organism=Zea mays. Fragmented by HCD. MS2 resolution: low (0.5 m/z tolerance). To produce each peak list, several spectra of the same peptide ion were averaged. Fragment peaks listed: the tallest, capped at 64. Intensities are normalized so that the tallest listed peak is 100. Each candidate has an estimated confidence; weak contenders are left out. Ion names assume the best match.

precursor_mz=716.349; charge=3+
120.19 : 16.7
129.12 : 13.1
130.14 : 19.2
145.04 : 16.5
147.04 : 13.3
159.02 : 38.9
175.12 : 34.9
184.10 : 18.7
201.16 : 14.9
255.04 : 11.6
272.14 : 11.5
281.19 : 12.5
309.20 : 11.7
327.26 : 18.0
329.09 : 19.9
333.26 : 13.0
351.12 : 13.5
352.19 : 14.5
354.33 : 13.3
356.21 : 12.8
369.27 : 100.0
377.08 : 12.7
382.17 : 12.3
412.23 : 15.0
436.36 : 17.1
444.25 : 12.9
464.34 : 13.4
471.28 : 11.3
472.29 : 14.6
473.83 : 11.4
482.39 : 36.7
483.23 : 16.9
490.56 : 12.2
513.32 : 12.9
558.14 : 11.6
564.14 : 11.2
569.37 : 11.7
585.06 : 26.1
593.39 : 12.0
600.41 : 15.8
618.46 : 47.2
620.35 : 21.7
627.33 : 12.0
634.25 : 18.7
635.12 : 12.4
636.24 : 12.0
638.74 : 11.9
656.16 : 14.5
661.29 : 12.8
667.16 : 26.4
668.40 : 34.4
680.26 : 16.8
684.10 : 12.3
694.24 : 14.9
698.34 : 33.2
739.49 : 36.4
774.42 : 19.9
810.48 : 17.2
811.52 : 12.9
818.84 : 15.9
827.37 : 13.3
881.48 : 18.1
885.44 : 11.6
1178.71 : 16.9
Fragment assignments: y1 = 175.12 | y2 = 272.14 | y3 = 369.27 | y4 = 482.39 | y5 = 668.40 | y6 = 739.49 | y7 = 810.48 | y8 = 881.48 | y11 = 1178.71 | y15++ = 818.84 | b5 = 382.17 | b12++ = 569.37 | b13++ = 634.25 | y3-NH3 = 352.19 | y4-H2O = 464.34 | b9-H3PO4 = 774.42 | b10-H3PO4++ = 436.36 | b13-H3PO4++ = 585.06 | b14-H3PO4++ = 620.35 | precursor-H3PO4+++ = 684.10 | imm(W) = 159.02
Matches:
- PGAGVEPPS(+79.97)PPAEAAAWLPPR (0.99)
Calculated mass: 2146.0249 Da | Residues the ladder does not order: P1-V5, P7-P10, P11-A12